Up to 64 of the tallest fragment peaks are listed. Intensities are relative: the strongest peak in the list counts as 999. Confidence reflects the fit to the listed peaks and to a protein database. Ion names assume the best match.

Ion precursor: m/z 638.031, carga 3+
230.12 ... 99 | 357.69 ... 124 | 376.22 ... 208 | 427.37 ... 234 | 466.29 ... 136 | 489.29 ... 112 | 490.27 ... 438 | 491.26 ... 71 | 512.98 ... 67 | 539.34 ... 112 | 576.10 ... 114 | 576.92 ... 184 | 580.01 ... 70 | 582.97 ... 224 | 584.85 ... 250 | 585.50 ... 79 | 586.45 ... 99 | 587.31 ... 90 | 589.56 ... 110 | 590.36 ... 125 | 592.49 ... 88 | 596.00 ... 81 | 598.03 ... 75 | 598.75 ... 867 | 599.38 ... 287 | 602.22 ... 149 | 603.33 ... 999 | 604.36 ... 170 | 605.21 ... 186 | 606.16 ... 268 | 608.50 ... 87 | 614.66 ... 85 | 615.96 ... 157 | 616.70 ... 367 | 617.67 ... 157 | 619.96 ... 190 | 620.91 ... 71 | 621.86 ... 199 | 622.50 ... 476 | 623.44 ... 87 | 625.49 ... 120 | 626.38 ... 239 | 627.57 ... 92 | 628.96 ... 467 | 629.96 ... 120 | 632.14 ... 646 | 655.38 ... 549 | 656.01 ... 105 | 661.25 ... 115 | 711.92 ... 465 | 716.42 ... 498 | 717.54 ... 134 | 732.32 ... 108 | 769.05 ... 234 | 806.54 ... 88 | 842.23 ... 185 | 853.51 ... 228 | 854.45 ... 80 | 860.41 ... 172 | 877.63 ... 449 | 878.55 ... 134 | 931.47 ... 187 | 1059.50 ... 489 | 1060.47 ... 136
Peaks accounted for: y3 603.33, b10^2+ 598.75, precursor-H2O^3+ 632.14, b11^2+ 655.38, y4 716.42, b9 1059.50, b12^2+ 711.92, y2 490.27, y9^2+ 626.38, y5^2+ 427.37, b13^2+ or y12-H2O^2+ 769.05, y5 853.51, y1 376.22, b8 931.47, b7 860.41, y3 iso1 604.36, b8^2+ 466.29, b9 iso1 1060.47, y4 iso1 717.54, b5 661.25, b3 489.29, b6 732.32, y13^2+ 806.54, y5 iso1 854.45, y3-H2O 585.50
What it could be:
1) [+229.1629]-AGMATAQAQHLLNK[+229.1629] | very strong, 99%
Elemental formula: C77[13C]8H144N22[15N]2O23S | Bonds covered: 11 of 13 | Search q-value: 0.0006 | Species: Rattus norvegicus

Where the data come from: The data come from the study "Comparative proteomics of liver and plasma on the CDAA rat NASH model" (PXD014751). The sample was taken from Rattus norvegicus. Liver homogenised, or plasma depleted of six abundant proteins; SDS denaturation, TCEP/iodoacetamide, acetone precipitation, trypsin/LysC digest, TMT labelling, high-pH reversed-phase fractionation into 8 fractions; nanoLC C18 75 cm, Orbitrap Fusion Lumos SPS-MS3. Sample conditions: strain: Han Wistar (RjHan:WI); time: 12 weeks on diet; diet: CDAA and CSAA animals mixed in one TMT plex. Digestion enzyme: trypsin. The fragmentation method was CID, and the measurements were made on Orbitrap Fusion Lumos. Fragment masses are of low resolution, good to about 0.5 m/z.